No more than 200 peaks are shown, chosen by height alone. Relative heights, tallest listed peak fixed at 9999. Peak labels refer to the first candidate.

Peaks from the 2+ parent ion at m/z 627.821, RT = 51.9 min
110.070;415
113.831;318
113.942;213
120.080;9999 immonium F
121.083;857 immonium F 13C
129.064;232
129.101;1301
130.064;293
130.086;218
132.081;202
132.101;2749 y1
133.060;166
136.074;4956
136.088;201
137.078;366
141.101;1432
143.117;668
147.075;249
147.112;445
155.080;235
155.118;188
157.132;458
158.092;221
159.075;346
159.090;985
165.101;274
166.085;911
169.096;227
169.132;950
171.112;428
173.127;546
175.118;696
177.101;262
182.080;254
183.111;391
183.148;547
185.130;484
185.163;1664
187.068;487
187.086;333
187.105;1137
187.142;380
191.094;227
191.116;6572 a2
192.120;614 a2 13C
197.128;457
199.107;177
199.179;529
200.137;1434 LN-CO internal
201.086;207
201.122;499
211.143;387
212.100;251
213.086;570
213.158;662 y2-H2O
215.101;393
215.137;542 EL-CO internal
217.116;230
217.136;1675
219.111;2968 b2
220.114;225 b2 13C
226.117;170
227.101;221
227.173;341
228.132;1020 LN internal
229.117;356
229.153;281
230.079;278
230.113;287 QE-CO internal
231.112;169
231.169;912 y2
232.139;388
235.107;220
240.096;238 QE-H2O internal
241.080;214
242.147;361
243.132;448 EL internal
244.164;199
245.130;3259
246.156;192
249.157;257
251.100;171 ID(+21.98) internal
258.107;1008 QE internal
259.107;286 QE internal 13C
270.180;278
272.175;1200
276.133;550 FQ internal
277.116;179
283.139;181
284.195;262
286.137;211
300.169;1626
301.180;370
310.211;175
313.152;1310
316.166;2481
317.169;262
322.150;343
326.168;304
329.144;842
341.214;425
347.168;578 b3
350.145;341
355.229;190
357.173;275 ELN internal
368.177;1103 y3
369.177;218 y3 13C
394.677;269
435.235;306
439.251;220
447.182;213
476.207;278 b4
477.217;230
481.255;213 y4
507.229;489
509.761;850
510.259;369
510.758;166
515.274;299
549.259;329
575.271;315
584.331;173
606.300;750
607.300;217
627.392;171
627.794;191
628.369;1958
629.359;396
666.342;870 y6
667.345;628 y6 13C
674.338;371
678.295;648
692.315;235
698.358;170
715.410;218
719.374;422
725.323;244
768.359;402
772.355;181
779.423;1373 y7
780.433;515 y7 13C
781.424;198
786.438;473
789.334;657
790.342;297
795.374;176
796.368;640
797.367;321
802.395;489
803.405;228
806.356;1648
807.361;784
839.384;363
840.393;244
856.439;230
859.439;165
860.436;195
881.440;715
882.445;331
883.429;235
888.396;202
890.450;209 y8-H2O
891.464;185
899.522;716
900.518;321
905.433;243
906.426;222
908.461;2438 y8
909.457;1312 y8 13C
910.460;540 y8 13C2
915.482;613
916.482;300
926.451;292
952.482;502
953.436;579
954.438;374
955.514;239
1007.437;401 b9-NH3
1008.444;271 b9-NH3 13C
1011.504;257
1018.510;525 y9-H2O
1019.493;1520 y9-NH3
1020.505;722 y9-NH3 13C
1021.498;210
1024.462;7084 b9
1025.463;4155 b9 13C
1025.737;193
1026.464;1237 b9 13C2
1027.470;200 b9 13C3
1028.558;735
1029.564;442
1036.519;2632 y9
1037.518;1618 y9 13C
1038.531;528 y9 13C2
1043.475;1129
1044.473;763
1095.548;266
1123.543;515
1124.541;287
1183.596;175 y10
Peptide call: AFQELNAIDVL + a sodium ion in place of a proton (+21.982 Da) (site open) - good
Precursor neutral mass: 1253.627 Da

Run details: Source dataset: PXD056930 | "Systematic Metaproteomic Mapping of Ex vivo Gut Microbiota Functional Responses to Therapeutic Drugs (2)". Enzyme used for proteolysis: trypsin. Recorded with HCD fragmentation (instrument: Orbitrap Exploris 480).